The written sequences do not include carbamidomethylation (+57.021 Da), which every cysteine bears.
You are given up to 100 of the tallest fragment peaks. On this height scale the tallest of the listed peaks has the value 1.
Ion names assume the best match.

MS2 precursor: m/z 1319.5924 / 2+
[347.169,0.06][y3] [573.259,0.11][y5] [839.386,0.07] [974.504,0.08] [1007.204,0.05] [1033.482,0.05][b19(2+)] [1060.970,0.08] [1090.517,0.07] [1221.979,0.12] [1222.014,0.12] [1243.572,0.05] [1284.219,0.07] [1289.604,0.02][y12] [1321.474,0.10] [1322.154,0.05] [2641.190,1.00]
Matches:
  TALYAATEEM[Oxidation]HDEAAFNALPEGDR: tentative, 60%
Neutral mass: 2637.170 Da

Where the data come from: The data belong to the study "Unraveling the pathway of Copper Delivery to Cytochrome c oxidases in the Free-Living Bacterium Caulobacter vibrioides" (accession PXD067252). Organism of origin: Caulobacter vibrioides NA1000. The sample: strain: NA1000; material: whole cells. Proteins were digested with trypsin. The instrument used was timsTOF Pro.